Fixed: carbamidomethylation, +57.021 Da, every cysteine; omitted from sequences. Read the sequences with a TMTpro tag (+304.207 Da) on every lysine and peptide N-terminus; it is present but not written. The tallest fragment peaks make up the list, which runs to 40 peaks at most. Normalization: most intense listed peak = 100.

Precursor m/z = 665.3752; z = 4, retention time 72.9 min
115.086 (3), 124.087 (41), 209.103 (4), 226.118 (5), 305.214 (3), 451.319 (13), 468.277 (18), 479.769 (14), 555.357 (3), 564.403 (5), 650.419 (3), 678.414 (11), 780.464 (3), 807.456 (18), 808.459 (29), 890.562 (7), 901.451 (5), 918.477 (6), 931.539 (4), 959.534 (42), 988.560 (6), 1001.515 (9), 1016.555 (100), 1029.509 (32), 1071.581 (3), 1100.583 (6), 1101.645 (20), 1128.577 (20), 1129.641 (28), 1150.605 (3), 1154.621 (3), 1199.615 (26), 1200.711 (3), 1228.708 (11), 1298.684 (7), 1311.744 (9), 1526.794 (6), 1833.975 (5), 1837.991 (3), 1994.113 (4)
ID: IHECGQVAVLDIEPQTLK
Estimated probability: 99%
Other candidates: n/a
PTMs: only the fixed ones
Calculated mass: 2657.4708 Da
Intensity explained: 26%
Bond coverage: 10 of 17
Measured neutral mass: 2657.472 Da
Residues the ladder does not order: I1-H2, E3-G5, L10-D11, I12-E13, P14-T16
Ions assigned: b_6 (1029.509), b_8 (1199.615), b_7 (1128.577), y_1 (451.319), a_6 (1001.515), b_9 (1298.684), y_5 (890.562), a_7 (1100.583), b_11 (1526.794), b_5 (901.451), y_2 (564.403), b_2 (555.357), tag ion (305.214)

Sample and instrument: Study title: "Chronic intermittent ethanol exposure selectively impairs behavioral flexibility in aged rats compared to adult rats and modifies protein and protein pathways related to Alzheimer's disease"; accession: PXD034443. Species: Rattus norvegicus. Sample details: material: hippocampus; time: aged (70 weeks old at start); tmt mix: ethanol gavage and water gavage rats; fraction: 24. Protease: trypsin. MS used: Q Exactive HF.